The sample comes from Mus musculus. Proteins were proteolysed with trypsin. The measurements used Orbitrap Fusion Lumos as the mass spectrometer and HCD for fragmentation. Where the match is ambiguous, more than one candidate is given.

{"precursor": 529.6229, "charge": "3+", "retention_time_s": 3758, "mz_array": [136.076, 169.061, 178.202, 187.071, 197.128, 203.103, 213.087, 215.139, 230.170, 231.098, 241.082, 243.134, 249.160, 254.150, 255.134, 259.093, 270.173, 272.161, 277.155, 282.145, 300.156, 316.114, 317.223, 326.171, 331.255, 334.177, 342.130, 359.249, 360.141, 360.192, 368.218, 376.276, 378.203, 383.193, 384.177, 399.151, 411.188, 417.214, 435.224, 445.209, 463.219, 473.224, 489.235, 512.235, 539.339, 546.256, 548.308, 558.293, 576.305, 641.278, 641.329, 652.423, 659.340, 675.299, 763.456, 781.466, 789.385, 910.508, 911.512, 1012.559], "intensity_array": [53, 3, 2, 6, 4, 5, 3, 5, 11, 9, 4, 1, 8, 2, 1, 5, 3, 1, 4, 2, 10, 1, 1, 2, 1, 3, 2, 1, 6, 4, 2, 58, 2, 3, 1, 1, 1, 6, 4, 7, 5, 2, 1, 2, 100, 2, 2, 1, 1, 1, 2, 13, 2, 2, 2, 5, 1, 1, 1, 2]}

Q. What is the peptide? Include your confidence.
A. EGLYITEEIYK(tmt)
Estimated probability: 99%
Competing matches: n/a

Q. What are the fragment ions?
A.
immonium Y: 136.076
b2-H2O: 169.061
b2: 187.071
IT-H2O internal: 197.128
TE-CO internal: 203.103
TE-H2O internal: 213.087
IT internal: 215.139
tag ion: 230.170
TE internal: 231.098
EE-H2O internal: 241.082
EI internal: 243.134
LY-CO internal: 249.160
EE internal: 259.093
y2 2+: 270.173
a3: 272.161
LY internal: 277.155
b3-H2O: 282.145
b3: 300.156
GLY internal: 334.177
TEE-H2O internal: 342.130
y1-NH3: 359.249
TEE internal: 360.141
YIT-H2O internal: 360.192
y1: 376.276
YIT internal: 378.203
a4: 435.224
b4-H2O: 445.209
b4: 463.219
ITEE internal: 473.224
y2: 539.339
a5: 548.308
b5-H2O: 558.293
b5: 576.305
y3: 652.423
b6-H2O: 659.340
y4-H2O: 763.456
y4: 781.466
y5: 910.508